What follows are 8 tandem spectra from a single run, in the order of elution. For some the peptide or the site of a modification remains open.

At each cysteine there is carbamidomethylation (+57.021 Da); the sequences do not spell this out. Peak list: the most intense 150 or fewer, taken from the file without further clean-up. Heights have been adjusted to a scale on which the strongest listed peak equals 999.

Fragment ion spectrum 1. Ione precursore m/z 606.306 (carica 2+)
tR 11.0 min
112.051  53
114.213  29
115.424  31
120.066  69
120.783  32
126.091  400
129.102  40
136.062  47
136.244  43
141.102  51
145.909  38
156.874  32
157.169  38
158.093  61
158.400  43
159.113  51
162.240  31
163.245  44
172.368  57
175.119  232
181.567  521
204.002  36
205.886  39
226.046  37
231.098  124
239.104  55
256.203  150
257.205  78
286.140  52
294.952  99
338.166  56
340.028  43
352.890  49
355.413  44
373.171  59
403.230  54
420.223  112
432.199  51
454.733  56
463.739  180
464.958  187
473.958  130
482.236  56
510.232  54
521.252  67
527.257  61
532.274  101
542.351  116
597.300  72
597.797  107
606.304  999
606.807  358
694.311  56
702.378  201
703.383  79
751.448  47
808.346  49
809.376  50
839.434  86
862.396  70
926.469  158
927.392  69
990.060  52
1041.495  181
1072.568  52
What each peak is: y1 (175.119), y3 (403.230), y4 (532.274), y5 (702.378), y6 (839.434), y6^2 (420.223), y7 (926.469), y7^2 (463.739), y8 (1041.495), y8^2 (521.252), b2 (286.140), b3 (373.171), b4 (510.232), b6 (809.376), y1-NH3 (158.093), a4 (482.236), p-H2O^2 (597.300), p-NH3^2 (597.797), p^2 (606.304), K(ac)-NH3 immonium (126.091), p^2 isotope (606.807), y5 isotope (703.383)
Sequences that fit:
1. K[+42.0106]DSHK[+42.0106]EVER (fairly confident, 90%)

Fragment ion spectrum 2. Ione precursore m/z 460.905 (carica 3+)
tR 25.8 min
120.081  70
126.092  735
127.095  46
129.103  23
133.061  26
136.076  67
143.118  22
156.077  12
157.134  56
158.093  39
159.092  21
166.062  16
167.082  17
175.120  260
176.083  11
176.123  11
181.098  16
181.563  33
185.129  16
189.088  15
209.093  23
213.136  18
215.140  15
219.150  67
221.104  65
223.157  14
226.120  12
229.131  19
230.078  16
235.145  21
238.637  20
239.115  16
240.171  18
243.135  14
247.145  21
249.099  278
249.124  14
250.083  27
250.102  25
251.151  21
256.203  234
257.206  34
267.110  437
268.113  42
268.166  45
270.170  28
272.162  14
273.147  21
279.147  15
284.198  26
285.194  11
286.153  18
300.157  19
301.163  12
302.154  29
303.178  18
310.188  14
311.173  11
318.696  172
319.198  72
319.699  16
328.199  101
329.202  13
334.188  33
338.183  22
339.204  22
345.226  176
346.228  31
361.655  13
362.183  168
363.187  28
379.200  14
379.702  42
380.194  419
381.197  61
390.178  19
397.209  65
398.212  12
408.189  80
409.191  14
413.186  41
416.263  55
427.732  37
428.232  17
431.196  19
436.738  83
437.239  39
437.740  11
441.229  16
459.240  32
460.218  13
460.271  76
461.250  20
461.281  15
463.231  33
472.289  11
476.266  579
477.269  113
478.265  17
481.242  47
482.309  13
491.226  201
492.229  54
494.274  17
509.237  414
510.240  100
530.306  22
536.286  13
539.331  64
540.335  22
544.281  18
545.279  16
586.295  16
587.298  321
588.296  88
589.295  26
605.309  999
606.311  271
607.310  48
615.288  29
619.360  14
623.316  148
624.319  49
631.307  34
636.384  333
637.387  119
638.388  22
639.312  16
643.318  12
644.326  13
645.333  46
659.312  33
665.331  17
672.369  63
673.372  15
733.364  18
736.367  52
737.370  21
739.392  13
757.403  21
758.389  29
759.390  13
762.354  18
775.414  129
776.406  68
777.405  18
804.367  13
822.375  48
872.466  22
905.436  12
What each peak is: y1 (175.120), y2 (345.226), y3 (476.266), y3^2 (238.637), y4 (605.309), y5 (775.414), y6 (872.466), y6^2 (436.738), b2 (267.110), b3 (380.194), b4 (509.237), b7 (905.436), y1-NH3 (158.093), y2-NH3 (328.199), y3-NH3 (459.240), y4-H2O (587.298), y5-H2O (757.403), y6-H2O^2 (427.732), b2-H2O (249.099), b3-H2O (362.183), b4-H2O (491.226), b6-H2O (758.389), a2 (239.115), a4 (481.242), internal-IE-CO (215.140), internal-HI-CO (223.157), internal-PK[+42.0106]-CO (240.171), internal-IE (243.135), internal-HI (251.151), internal-PK[+42.0106] (268.166), internal-K[+42.0106]E-CO (272.162), internal-K[+42.0106]E (300.157), internal-MK[+42.0106] (302.154), internal-EPK[+42.0106]-H2O (379.200), internal-EPK[+42.0106] (397.209), internal-K[+42.0106]EM-H2O (413.186), internal-K[+42.0106]EM (431.196), K(ac)-NH3 immonium (126.092), K(ac) immonium (143.118), K(ac)-NH3 immonium isotope (127.095), y1 isotope (176.123), b2-H2O isotope (250.102), b2 isotope (268.113), y2-NH3 isotope (329.202), y2 isotope (346.228), b3-H2O isotope (363.187), b3 isotope (381.197), internal-EPK[+42.0106] isotope (398.212), y6-H2O^2 isotope (428.232), y6^2 isotope (437.239), y6^2 2nd isotope (437.740), y3 isotope (477.269), b4-H2O isotope (492.229), b4 isotope (510.240), y4-H2O isotope (588.296), y4-H2O 2nd isotope (589.295), y4 isotope (606.311), y4 2nd isotope (607.310), b6-H2O isotope (759.390)
Sequences that fit:
1. EHIEPK[+42.0106]EMK[+42.0106]R (fairly confident, 90%)

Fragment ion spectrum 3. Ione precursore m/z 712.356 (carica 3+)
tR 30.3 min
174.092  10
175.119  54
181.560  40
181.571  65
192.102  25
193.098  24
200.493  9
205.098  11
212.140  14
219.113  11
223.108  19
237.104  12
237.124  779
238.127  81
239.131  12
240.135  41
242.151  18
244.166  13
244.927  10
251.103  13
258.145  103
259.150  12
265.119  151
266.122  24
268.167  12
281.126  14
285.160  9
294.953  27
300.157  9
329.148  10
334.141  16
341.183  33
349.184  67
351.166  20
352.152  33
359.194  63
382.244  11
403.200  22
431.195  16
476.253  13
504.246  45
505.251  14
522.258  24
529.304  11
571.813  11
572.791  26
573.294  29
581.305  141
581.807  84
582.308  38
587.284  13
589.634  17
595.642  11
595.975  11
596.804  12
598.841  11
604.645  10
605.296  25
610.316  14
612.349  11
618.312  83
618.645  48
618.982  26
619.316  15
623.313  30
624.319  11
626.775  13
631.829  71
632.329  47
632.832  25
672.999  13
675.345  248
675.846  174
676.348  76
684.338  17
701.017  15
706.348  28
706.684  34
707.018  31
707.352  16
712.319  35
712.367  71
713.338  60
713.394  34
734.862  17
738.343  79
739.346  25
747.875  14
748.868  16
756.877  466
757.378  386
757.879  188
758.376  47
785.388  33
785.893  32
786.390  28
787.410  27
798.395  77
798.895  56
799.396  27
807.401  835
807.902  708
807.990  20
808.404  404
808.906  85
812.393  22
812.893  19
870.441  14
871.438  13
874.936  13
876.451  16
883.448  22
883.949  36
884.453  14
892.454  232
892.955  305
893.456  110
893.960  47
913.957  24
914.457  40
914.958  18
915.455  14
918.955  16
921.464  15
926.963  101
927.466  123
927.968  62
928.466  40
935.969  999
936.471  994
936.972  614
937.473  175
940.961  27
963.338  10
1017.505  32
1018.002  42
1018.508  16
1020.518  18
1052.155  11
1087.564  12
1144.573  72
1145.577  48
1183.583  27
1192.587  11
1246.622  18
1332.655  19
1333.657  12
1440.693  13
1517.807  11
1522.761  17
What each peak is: y1 (175.119), y3 (349.184), y6 (738.343), y9^2 (581.305), y10^2 (631.829), y11^2 (675.345), y12^2 (756.877), y13^2 (807.401), y14^2 (892.454), y15^2 (935.969), y15^3 (624.319), y16^2 (1017.505), b2 (265.119), b3 (352.152), b4 (522.258), y9-NH3 (1144.573), y9-NH3^2 (572.791), y11-NH3 (1332.655), y13-H2O^2 (798.395), y14-H2O^2 (883.448), y15-H2O^2 (926.963), b3-H2O (334.141), b4-H2O (504.246), b5-H2O (605.296), a2 (237.124), p-H2O^3 (706.348), internal-YS-CO (223.108), internal-SK[+42.0106]-H2O (240.135), internal-YS (251.103), internal-SK[+42.0106] (258.145), internal-PK[+42.0106] (268.167), internal-SK[+42.0106]T-H2O (341.183), internal-SK[+42.0106]T (359.194), a2 isotope (238.127), a2 2nd isotope (239.131), internal-SK[+42.0106] isotope (259.150), b2 isotope (266.122), b4-H2O isotope (505.251), y9-NH3^2 isotope (573.294), y9^2 isotope (581.807), y9^2 2nd isotope (582.308), y10^2 isotope (632.329), y10^2 2nd isotope (632.832), y11^2 isotope (675.846), y11^2 2nd isotope (676.348), p-H2O^3 isotope (706.684), p-H2O^3 2nd isotope (707.018), p-H2O^3 3rd isotope (707.352), y6 isotope (739.346), y12^2 isotope (757.378), y12^2 2nd isotope (757.879), y12^2 3rd isotope (758.376), y13-H2O^2 isotope (798.895), y13-H2O^2 2nd isotope (799.396), y13^2 isotope (807.902), y13^2 2nd isotope (808.404), y13^2 3rd isotope (808.906), y14-H2O^2 isotope (883.949), y14-H2O^2 2nd isotope (884.453), y14^2 isotope (892.955), y14^2 2nd isotope (893.456), y14^2 3rd isotope (893.960), y15-H2O^2 isotope (927.466), y15-H2O^2 2nd isotope (927.968), y15-H2O^2 3rd isotope (928.466), y15^2 isotope (936.471), y15^2 2nd isotope (936.972), y15^2 3rd isotope (937.473), y16^2 isotope (1018.002), y16^2 2nd isotope (1018.508), y9-NH3 isotope (1145.577), y11-NH3 isotope (1333.657)
Sequences that fit:
1. TYSK[+42.0106]TYSTPK[+42.0106]RPYESSR (fairly confident, 90%)

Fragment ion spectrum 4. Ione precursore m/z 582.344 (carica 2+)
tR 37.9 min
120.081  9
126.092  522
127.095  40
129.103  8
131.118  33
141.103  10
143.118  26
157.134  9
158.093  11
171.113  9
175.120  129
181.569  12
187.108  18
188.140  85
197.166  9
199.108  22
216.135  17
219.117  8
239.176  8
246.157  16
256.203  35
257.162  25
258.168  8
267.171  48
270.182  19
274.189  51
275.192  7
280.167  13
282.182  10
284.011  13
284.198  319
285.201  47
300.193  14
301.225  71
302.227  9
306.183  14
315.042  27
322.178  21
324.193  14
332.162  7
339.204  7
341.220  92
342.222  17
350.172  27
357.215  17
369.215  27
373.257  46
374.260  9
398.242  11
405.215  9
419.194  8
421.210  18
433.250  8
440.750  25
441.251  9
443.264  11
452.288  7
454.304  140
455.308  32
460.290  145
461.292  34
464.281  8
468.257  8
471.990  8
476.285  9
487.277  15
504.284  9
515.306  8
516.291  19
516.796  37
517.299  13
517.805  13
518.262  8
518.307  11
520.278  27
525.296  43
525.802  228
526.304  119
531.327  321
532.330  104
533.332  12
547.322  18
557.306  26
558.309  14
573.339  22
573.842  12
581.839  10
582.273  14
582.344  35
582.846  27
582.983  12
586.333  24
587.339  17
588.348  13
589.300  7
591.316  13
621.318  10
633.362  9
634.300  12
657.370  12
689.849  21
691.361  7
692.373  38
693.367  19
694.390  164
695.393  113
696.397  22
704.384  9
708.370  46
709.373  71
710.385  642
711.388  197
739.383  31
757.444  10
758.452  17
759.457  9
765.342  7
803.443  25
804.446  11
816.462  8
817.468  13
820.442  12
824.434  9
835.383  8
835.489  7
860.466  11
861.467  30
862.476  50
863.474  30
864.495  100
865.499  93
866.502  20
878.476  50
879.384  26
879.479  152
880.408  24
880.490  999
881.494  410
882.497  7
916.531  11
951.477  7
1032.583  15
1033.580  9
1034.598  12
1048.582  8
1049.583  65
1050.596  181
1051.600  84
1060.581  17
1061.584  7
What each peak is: y1 (175.120), y2 (274.189), y3 (373.257), y4 (460.290), y5 (531.327), y6 (694.390), y8 (1050.596), y8^2 (525.802), b4 (633.362), y1-NH3 (158.093), y2-NH3 (257.162), y4-NH3 (443.264), y8-H2O (1032.583), y8-H2O^2 (516.796), b2-H2O (324.193), b3-H2O (452.288), p-H2O^2 (573.339), p^2 (582.344), internal-ASVV (357.215), internal-YASV (421.210), internal-K[+100.0160]KY (520.278), internal-K[+100.0160]KYA (591.316), y2 isotope (275.192), y3 isotope (374.260), y4 isotope (461.292), y8-H2O^2 isotope (517.299), y8-H2O^2 2nd isotope (517.805), y8-H2O^2 3rd isotope (518.307), y8^2 isotope (526.304), y5 isotope (532.330), y5 2nd isotope (533.332), p-H2O^2 isotope (573.842), p^2 isotope (582.846), y6 isotope (695.393), y6 2nd isotope (696.397), y8-H2O isotope (1033.580), y8 isotope (1051.600)
Sequences that fit:
1. IK[+100.0160]KYASVVR (leaning, 70%)
2. IKK[+100.0160]YASVVR (doubtful, 20%)

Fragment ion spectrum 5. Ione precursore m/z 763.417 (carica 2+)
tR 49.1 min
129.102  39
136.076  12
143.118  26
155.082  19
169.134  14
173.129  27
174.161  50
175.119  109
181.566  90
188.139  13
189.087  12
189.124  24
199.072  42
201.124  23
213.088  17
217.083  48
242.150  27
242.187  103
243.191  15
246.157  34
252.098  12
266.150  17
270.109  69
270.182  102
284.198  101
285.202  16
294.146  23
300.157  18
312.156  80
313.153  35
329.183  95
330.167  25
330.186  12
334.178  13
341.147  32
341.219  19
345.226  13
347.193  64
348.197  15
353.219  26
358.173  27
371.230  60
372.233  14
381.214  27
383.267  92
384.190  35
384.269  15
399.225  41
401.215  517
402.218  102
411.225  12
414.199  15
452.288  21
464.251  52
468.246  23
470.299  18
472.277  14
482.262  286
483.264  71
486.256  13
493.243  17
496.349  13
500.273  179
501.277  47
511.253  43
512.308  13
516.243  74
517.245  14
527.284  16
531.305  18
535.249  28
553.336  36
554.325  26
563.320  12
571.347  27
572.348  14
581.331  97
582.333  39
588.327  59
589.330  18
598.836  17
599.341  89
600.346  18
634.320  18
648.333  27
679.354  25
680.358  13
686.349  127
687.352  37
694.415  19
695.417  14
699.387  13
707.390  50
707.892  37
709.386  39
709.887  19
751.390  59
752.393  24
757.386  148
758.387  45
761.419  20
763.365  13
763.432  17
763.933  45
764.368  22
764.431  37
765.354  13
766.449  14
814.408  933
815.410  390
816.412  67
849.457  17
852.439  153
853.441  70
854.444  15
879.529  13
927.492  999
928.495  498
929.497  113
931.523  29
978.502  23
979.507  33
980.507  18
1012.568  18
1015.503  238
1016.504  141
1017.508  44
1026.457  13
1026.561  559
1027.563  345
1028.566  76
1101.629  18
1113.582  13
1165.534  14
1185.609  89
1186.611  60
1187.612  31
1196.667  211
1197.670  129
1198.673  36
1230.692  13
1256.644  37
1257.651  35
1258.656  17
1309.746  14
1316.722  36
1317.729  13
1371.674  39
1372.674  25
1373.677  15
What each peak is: y1 (175.119), y3 (401.215), y4 (516.243), y5 (686.349), y6 (757.386), y7 (814.408), y8 (927.492), y8^2 (464.251), y9 (1026.561), y10 (1196.667), y10^2 (598.836), y11 (1309.746), b2 (217.083), b3 (330.167), b4 (500.273), b5 (599.341), y3-NH3 (384.190), b2-H2O (199.072), b3-H2O (312.156), b4-H2O (482.262), b5-H2O (581.331), b6-H2O (694.415), a2 (189.087), a4 (472.277), a5 (571.347), internal-SI-CO (173.129), internal-SI (201.124), internal-DP (213.088), internal-AK[+42.0106] (242.150), internal-K[+42.0106]V-CO (242.187), internal-K[+42.0106]V (270.182), internal-IK[+42.0106] (284.198), internal-VLGA (341.219), internal-SIK[+42.0106]-H2O (353.219), internal-SIK[+42.0106] (371.230), internal-IK[+42.0106]V (383.267), internal-GAK[+42.0106]D (414.199), internal-SIK[+42.0106]V (470.299), internal-IK[+42.0106]VL (496.349), K(ac) immonium (143.118), internal-K[+42.0106]V-CO isotope (243.191), internal-IK[+42.0106] isotope (285.202), internal-SIK[+42.0106] isotope (372.233), internal-IK[+42.0106]V isotope (384.269), y3 isotope (402.218), b4-H2O isotope (483.264), b4 isotope (501.277), y4 isotope (517.245), a5 isotope (572.348), b5-H2O isotope (582.333), b5 isotope (600.346), y5 isotope (687.352), b6-H2O isotope (695.417), y6 isotope (758.387), y7 isotope (815.410), y7 2nd isotope (816.412), y8 isotope (928.495), y8 2nd isotope (929.497), y9 isotope (1027.563), y9 2nd isotope (1028.566), y10 isotope (1197.670), y10 2nd isotope (1198.673)
Sequences that fit:
1. ESIK[+42.0106]VLGAK[+42.0106]DPER (fairly confident, 90%)

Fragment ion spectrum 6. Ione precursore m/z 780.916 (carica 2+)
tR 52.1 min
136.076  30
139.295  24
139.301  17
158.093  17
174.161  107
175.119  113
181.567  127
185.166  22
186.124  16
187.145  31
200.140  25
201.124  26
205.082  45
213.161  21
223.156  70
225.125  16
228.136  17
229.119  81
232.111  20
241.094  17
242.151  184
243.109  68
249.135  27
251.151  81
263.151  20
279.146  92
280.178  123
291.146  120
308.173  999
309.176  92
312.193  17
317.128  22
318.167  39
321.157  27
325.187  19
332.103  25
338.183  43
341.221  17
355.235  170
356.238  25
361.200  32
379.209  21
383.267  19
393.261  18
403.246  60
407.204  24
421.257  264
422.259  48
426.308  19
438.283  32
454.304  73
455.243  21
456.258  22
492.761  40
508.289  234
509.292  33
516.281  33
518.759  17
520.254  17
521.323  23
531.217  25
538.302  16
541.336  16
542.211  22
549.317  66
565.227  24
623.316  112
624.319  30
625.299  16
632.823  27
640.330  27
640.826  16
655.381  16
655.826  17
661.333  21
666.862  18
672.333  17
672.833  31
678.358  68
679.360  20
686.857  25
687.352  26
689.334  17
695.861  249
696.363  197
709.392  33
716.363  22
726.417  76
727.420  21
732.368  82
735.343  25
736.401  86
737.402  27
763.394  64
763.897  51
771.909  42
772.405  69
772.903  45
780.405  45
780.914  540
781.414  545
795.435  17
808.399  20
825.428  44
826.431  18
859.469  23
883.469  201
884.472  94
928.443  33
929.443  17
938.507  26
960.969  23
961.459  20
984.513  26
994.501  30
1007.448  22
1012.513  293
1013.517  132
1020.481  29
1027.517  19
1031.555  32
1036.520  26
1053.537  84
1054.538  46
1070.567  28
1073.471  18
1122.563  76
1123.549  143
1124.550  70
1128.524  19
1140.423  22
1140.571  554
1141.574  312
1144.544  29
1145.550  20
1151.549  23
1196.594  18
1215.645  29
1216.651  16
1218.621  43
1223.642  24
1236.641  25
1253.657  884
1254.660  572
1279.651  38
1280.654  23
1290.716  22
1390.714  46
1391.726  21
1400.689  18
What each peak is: y1 (175.119), y2 (338.183), y3 (508.289), y4 (623.316), y5 (736.401), y6 (883.469), y7 (1012.513), y8 (1140.571), y9 (1253.657), y10 (1390.714), y10^2 (695.861), b2 (308.173), b3 (421.257), b4 (549.317), b5 (678.358), b6 (825.428), b7 (938.507), b8 (1053.537), b9 (1223.642), y1-NH3 (158.093), y2-NH3 (321.157), y7-H2O (994.501), y8-H2O (1122.563), y8-NH3 (1123.549), y10-H2O^2 (686.857), y10-NH3^2 (687.352), b2-NH3 (291.146), b3-H2O (403.246), b5-NH3 (661.333), b6-NH3 (808.399), b8-NH3 (1036.520), b8-NH3^2 (518.759), a2 (280.178), a3 (393.261), a4 (521.323), p-H2O^2 (771.909), p-NH3^2 (772.405), p^2 (780.914), internal-ID-CO (201.124), internal-HL-CO (223.156), internal-ID (229.119), internal-LQ (242.151), internal-HL (251.151), internal-HLQ (379.209), Y immonium (136.076), b2 isotope (309.176), b3 isotope (422.259), y3 isotope (509.292), y4 isotope (624.319), b5 isotope (679.360), y10^2 isotope (696.363), y5 isotope (737.402), p-NH3^2 isotope (772.903), p^2 isotope (781.414), b6 isotope (826.431), y6 isotope (884.472), y7 isotope (1013.517), b8 isotope (1054.538), y8-NH3 isotope (1124.550), y8 isotope (1141.574), y9 isotope (1254.660), y10 isotope (1391.726)
Sequences that fit:
1. K[+42.0106]HLQEFIDK[+42.0106]YR (fairly confident, 90%)

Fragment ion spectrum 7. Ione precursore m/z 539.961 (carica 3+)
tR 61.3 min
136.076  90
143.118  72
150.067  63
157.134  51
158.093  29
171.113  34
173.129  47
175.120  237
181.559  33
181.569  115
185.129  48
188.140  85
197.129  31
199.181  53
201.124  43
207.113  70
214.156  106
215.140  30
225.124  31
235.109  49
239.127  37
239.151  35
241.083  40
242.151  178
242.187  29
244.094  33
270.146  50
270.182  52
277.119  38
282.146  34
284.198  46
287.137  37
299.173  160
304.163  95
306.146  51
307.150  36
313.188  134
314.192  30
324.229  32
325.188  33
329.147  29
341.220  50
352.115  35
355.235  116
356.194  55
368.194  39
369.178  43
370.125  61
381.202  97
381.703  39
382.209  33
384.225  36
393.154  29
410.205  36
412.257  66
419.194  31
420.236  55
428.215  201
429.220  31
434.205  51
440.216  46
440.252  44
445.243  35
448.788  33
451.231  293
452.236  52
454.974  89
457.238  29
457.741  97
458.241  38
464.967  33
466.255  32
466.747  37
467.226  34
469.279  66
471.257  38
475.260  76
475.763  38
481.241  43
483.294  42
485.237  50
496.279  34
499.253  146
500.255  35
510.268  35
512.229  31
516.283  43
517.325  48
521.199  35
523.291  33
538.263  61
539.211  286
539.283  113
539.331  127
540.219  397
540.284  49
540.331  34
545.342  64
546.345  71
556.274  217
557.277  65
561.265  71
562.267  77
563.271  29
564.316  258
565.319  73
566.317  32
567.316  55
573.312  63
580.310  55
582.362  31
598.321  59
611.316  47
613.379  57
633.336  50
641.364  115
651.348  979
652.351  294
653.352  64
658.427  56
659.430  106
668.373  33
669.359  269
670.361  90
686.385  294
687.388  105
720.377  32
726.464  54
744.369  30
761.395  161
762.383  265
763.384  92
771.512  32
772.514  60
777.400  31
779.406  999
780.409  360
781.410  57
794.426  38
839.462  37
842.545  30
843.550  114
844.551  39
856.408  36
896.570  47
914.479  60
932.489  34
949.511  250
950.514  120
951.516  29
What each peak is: y1 (175.120), y2 (304.163), y3 (451.231), y4 (564.316), y5 (651.348), y6 (779.406), y7 (949.511), y7^2 (475.260), b2 (242.151), b3 (313.188), b4 (428.215), b5 (499.253), b6 (556.274), b7 (669.359), b8 (839.462), b8^2 (420.236), y1-NH3 (158.093), y2-NH3 (287.137), y3-NH3 (434.205), y5-H2O (633.336), y6-H2O (761.395), y6-NH3 (762.383), y6-H2O^2 (381.202), y7-NH3 (932.489), y7-H2O^2 (466.255), y7-NH3^2 (466.747), y8-NH3^2 (523.291), b2-NH3 (225.124), b4-H2O (410.205), b5-H2O (481.241), b6-H2O (538.263), a1 (143.118), a2 (214.156), a5 (471.257), a7 (641.364), internal-GL (171.113), internal-SL-CO (173.129), internal-SL (201.124), internal-DAG (244.094), internal-FE (277.119), internal-LK[+42.0106] (284.198), internal-K[+42.0106]Q (299.173), internal-AADA (329.147), internal-GLK[+42.0106] (341.220), internal-LK[+42.0106]Q (412.257), internal-GLK[+42.0106]Q (469.279), b3 isotope (314.192), y6-H2O^2 isotope (381.703), y6-H2O^2 2nd isotope (382.209), b4 isotope (429.220), y3 isotope (452.236), y7^2 isotope (475.763), b5 isotope (500.255), b6 isotope (557.277), y4 isotope (565.319), y5 isotope (652.351), y5 2nd isotope (653.352), b7 isotope (670.361), y6-NH3 isotope (763.384), y6 isotope (780.409), y6 2nd isotope (781.410), y7 isotope (950.514), y7 2nd isotope (951.516)
Sequences that fit:
1. K[+42.0106]AADAGLK[+42.0106]QSLFER (fairly confident, 85%)
2. anything else (doubtful, 15%)

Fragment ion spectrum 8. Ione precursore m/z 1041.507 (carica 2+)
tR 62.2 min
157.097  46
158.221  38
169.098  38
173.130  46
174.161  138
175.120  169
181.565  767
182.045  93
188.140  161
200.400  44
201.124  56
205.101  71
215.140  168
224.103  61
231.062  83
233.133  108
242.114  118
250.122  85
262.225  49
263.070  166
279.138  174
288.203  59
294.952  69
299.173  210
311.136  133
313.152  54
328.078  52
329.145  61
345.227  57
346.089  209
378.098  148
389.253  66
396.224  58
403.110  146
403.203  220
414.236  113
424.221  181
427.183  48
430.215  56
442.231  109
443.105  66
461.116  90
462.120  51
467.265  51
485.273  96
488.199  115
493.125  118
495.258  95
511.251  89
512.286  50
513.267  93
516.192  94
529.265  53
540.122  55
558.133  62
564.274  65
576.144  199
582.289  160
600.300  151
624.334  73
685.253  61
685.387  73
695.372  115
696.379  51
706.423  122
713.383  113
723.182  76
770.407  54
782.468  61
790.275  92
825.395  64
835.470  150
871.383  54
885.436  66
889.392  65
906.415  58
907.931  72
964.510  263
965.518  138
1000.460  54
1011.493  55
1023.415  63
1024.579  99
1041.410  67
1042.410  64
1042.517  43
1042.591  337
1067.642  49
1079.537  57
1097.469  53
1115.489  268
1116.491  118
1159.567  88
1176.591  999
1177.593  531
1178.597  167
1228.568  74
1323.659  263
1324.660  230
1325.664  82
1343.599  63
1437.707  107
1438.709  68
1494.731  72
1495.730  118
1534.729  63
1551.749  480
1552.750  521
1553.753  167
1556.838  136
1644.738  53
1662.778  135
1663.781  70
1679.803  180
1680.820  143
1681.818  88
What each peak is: y1 (175.120), y2 (288.203), y3 (389.253), y5 (706.423), y6 (835.470), y7 (964.510), y8 (1079.537), y9 (1176.591), y10 (1323.659), y11 (1437.707), y12 (1494.731), y13 (1551.749), y14 (1679.803), b3 (403.203), b8 (906.415), y9-NH3 (1159.567), y13-NH3 (1534.729), y14-NH3 (1662.778), b8-NH3 (889.392), a2 (205.101), internal-MK[+42.0106]Q (430.215), y7 isotope (965.518), y9 isotope (1177.593), y9 2nd isotope (1178.597), y10 isotope (1324.660), y10 2nd isotope (1325.664), y11 isotope (1438.709), y12 isotope (1495.730), y13 isotope (1552.750), y13 2nd isotope (1553.753), y14-NH3 isotope (1663.781)
Sequences that fit:
1. TMK[+42.0106]QGGNFPDEEFK[+42.0106]TLR (fairly confident, 90%)

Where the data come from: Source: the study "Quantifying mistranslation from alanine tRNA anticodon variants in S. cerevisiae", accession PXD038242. Sampled organism(s): Saccharomyces cerevisiae. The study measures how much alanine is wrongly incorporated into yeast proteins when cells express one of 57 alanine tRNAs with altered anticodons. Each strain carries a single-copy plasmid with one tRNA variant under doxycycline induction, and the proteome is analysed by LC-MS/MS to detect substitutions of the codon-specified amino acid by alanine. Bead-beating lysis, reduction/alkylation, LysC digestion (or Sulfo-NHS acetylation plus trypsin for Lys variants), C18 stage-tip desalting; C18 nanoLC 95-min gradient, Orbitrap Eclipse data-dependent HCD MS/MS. Sample conditions: material: cells; medium: medium lacking leucine and uracil. enzyme=trypsin. The peptide ions were fragmented by HCD; the mass spectrometer was Orbitrap Eclipse.